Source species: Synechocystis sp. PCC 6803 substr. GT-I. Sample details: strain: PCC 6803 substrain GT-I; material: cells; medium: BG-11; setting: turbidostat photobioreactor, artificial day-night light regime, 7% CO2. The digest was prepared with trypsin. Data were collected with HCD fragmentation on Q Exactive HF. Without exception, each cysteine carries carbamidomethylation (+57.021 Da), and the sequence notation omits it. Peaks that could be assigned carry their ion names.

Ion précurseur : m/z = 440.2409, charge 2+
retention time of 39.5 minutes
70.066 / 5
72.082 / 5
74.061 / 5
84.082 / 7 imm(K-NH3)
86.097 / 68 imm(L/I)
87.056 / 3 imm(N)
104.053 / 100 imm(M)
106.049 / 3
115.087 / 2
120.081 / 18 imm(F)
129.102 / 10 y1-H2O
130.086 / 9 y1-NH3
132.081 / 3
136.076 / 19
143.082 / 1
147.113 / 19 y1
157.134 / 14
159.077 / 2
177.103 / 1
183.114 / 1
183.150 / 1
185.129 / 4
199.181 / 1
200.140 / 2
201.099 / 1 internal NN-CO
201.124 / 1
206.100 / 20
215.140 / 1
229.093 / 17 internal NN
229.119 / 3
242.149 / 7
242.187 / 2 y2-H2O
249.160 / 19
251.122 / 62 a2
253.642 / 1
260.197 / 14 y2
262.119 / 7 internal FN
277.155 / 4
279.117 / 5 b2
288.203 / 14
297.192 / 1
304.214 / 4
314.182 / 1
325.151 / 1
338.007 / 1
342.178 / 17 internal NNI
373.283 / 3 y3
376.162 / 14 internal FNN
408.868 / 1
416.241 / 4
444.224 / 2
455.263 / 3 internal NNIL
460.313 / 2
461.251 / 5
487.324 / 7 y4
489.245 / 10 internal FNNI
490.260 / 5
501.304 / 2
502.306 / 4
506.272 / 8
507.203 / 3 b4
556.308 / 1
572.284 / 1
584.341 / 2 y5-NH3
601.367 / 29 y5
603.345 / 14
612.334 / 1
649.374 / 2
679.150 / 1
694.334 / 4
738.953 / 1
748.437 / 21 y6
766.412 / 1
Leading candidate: MFNNILK (prob. 99%)
Modified residues: none | Formula: C40H66N10O10S | Calculated monoisotopic mass: 878.4684 Da | Explained intensity: 68% | Cleavages seen: 6 of 6 | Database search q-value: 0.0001 | Organism: Synechocystis sp. | Precursor neutral mass: 878.467 Da | Order not shown by the fragments: none